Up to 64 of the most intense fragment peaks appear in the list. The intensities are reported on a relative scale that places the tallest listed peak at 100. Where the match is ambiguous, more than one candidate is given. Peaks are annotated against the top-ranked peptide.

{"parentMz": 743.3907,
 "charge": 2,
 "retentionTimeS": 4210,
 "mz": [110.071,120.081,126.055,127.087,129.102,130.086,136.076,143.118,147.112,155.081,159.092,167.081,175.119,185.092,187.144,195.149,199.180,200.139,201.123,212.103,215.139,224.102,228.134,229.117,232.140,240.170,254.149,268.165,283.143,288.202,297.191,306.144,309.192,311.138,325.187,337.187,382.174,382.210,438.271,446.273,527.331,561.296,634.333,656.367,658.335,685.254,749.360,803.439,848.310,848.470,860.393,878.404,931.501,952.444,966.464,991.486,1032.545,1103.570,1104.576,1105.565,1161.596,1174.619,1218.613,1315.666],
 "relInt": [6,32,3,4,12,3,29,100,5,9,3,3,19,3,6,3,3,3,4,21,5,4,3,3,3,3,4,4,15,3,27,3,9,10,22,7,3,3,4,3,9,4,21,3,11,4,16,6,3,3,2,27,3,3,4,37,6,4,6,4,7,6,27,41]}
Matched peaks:
a1	143.12
y12	1315.67
y8	991.49
a3	297.19
y7	878.40
y11	1218.61
b3	325.19
y5	634.33
internal-PGG	212.10
y1	175.12
y6	749.36
y12++	658.34
internal-PG	155.08
y10	1161.60
y9	1104.58
b2	268.17
internal-PG-CO	127.09
internal-PGGII	438.27
b4	382.21
internal-GGI	228.13
y2	288.20
a2	240.17
y7-H2O	860.39
Leading candidate: (cam)-IPGGIIEDSC(cam)VLR, highly likely, 90%
Mods: carbamidomethylation on the N-terminus and carbamidomethylation on C10
Matched intensity: 63%
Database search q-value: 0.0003
Organism: Homo sapiens
Measured neutral mass: 1484.767 Da
Order not shown by the fragments: S9-V11

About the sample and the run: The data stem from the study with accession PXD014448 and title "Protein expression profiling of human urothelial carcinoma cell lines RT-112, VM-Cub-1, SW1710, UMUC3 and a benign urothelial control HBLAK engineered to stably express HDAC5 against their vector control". organism=Homo sapiens. Recorded for this sample: strain: UM-UC-3; material: cultured cells; genotype: empty vector control; health: urothelial carcinoma; medium: DMEM GlutaMAX with 10% fetal calf serum. enzyme=trypsin. Setup: Q Exactive, HCD.